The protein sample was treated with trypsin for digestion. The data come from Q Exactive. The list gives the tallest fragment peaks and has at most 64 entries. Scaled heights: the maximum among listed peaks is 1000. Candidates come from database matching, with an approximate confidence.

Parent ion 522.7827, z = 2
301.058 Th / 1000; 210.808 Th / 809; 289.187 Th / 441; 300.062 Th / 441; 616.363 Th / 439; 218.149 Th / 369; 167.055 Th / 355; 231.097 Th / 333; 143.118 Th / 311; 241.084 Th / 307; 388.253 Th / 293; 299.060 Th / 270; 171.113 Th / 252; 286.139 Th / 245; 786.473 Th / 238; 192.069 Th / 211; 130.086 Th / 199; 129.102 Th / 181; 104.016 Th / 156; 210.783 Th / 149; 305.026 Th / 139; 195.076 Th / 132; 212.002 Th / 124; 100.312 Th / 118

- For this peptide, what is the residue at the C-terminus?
  Lysine, written K.

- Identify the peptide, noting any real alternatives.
  - EEGLDIVAAK (prob. 0.99)

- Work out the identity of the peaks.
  {"y2": 218.15, "y3": 289.19, "y4": 388.25, "y6": 616.36, "y8": 786.47, "y1-H2O": 129.10, "y1-NH3": 130.09, "b2-H2O": 241.08, "a2": 231.10, "GLD internal": 286.14}

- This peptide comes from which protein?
  Dihydrolipoyl dehydrogenase (pdhD, P21880), residues 371 to 380.

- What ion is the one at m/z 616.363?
  The signal at m/z 616.363 is annotated y6: the last 6 residues (DIVAAK), charge 1+.